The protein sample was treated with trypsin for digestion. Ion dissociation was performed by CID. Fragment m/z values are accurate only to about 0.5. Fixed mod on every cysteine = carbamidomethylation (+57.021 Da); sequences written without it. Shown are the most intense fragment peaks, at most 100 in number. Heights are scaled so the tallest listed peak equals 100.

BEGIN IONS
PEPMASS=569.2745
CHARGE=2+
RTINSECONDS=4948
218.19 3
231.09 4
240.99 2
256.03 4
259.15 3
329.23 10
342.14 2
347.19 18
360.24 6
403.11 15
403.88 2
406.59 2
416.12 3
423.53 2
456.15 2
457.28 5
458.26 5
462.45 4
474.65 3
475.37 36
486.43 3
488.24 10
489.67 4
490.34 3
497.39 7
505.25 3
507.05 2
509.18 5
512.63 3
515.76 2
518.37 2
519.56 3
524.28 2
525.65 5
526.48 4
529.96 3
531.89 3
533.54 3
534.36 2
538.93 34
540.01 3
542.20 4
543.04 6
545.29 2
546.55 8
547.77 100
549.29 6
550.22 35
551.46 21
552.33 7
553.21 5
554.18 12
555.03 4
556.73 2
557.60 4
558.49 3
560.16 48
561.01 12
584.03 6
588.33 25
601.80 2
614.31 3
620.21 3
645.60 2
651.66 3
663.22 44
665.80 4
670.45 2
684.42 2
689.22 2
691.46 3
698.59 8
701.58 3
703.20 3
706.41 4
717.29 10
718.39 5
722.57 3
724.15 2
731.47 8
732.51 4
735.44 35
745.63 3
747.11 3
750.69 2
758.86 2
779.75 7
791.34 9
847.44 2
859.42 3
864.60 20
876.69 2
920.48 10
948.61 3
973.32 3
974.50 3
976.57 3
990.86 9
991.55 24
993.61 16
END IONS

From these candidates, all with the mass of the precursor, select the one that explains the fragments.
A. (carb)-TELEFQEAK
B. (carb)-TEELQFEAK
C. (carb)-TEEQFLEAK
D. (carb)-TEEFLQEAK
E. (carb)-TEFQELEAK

(carb)-TEEFLQEAK, listed as D. For the b and y ions, the match counts are 11 for A, 11 for B, 11 for C, 14 for D and 11 for E.

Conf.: 90%
Peak labels:
m/z 218.19: y2
m/z 256.03: b2-18
m/z 329.23: y3-18
m/z 347.19: y3
m/z 403.11: b3
m/z 457.28: y4-18
m/z 475.37: y4
m/z 488.24: y8-18^2
m/z 550.22: b4
m/z 560.16: prec-18^2
m/z 588.33: y5
m/z 663.22: b5
m/z 717.29: y6-18
m/z 735.44: y6
m/z 791.34: b6
m/z 864.60: y7
m/z 920.48: b7
m/z 991.55: b8
m/z 993.61: y8